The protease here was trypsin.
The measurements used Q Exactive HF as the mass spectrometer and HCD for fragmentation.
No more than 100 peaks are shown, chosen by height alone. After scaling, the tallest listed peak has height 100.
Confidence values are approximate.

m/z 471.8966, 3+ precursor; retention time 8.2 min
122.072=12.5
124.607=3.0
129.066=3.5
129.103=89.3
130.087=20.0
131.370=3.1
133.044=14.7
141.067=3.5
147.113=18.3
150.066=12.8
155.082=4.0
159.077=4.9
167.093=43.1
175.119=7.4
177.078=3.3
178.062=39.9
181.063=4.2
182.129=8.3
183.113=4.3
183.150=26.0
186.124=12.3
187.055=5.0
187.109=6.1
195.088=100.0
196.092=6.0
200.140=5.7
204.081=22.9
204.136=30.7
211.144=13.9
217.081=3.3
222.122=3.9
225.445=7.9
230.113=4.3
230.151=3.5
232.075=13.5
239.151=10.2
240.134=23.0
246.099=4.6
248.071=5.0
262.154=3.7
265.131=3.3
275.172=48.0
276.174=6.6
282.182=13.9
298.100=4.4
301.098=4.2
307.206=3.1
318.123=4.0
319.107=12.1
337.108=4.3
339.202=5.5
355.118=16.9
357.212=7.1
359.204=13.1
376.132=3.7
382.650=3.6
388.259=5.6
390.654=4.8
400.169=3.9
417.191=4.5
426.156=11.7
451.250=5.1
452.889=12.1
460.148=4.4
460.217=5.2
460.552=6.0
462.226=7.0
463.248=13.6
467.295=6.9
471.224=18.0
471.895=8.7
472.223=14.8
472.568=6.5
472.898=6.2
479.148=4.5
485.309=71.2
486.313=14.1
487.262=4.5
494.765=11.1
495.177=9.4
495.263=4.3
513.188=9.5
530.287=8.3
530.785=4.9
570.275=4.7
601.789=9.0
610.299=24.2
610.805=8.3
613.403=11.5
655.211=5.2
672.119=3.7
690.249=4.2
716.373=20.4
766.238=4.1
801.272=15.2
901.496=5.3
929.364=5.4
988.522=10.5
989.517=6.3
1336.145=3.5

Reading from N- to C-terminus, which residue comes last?
K = lysine.

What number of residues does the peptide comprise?
Residues: 13.

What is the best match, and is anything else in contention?
GHC(cam)ASC(cam)QKPIAGK [0.99]

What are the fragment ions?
{"129.066": "AG internal", "129.103": "y1-H2O", "130.087": "y1-NH3", "133.044": "C(cam) immonium", "141.067": "AS-H2O internal", "147.113": "y1", "159.077": "AS internal", "167.093": "a2", "177.078": "b2-H2O", "178.062": "b3^2+", "183.150": "PI-CO internal", "186.124": "y2-H2O", "187.109": "y2-NH3", "195.088": "b2", "196.092": "b2 13C", "204.081": "C(cam)A-CO internal", "204.136": "y2", "211.144": "PI internal", "232.075": "C(cam)A internal", "248.071": "SC(cam) internal", "275.172": "y3", "276.174": "y3 13C", "282.182": "PIA internal", "298.100": "HC(cam) internal", "301.098": "C(cam)AS-H2O internal", "307.206": "y6^2+", "319.107": "C(cam)AS internal", "337.108": "b6^2+", "339.202": "PIAG internal", "355.118": "b3", "376.132": "SC(cam)Q internal", "388.259": "y4", "417.191": "C(cam)QK internal", "426.156": "b4", "451.250": "y8^2+", "452.889": "y12^3+", "467.295": "QKPI internal", "471.895": "parent^3+", "485.309": "y5", "486.313": "y5 13C", "494.765": "y9^2+", "495.177": "b5-H2O", "495.263": "y9^2+ 13C", "513.188": "b5", "530.287": "y10^2+", "530.785": "y10^2+ 13C", "601.789": "y11-NH3^2+", "610.299": "y11^2+", "610.805": "y11^2+ 13C", "613.403": "y6", "655.211": "b6-H2O", "801.272": "b7", "901.496": "y8", "929.364": "b8", "988.522": "y9", "989.517": "y9 13C"}